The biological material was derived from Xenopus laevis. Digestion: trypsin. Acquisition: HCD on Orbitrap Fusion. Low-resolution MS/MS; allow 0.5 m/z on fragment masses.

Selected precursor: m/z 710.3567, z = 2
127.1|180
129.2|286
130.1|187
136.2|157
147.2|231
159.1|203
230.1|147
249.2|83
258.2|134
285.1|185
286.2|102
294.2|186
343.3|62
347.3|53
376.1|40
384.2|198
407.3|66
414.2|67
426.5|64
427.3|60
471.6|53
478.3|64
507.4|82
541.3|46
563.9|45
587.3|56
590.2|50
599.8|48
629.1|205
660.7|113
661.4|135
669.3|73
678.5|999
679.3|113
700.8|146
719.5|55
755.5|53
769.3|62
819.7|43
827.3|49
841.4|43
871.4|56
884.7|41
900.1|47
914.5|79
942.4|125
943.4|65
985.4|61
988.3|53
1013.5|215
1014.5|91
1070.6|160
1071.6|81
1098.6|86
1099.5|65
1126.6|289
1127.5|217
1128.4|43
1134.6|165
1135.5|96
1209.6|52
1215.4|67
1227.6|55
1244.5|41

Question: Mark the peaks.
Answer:
* 147.2 = y1+ +K
* 294.2 = y2+ +M(ox)
* 407.3 = y3+ +L
* 478.3 = y4+ +A
* 1134.6 = y10+
* 286.2 = b2+ +VW
* 343.3 = b3+ +G
* 587.3 = b5+ +ED
* 871.4 = b7+ +RQ
* 942.4 = b8+ +A
* 1013.5 = b9+ +A
* 507.4 = b9++
* 1126.6 = b10+ +L
* 129.2 = y1-H2O+
* 258.2 = a2+
* 914.5 = a8+
* 1098.6 = a10+
* 159.1 = imm. W
* 943.4 = b8+ 13C
* 1014.5 = b9+ 13C
* 1127.5 = b10+ 13C
* 1135.5 = y10+ 13C

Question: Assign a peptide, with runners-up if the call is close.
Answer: VWGEDRQAALM(ox)K
ID confidence: firm

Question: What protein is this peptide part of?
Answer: Methylcrotonoyl-CoA carboxylase subunit alpha, mitochondrial (mccc1.S, Q6GMB7), residues 433 to 444.